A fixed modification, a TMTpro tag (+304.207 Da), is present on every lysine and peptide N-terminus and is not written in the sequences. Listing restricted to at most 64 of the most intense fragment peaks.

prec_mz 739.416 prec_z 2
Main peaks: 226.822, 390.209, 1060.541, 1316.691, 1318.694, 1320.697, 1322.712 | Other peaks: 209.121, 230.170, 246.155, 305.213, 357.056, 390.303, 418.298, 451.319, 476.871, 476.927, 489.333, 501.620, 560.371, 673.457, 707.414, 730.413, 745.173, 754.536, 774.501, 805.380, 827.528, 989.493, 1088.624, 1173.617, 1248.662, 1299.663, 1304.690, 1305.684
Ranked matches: {"LAAITAQDSQR": "firm, 99%"}
Matched intensity: 31%; Bond coverage: 6 of 10
Interpreted peaks:
- y3, 390.209
- y10, 1060.541
- b3, 560.371
- b1, 418.298
- tag ion, 305.213
- b4, 673.457
- b8, 1088.624
- b2, 489.333
- y7, 805.380
- y9, 989.493
- b6-H2O, 827.528
- precursor-H2O^2, 730.413
- a1, 390.303
- b5, 774.501

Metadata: The enzyme used for digestion was trypsin. Spectrometer: Orbitrap Fusion Lumos.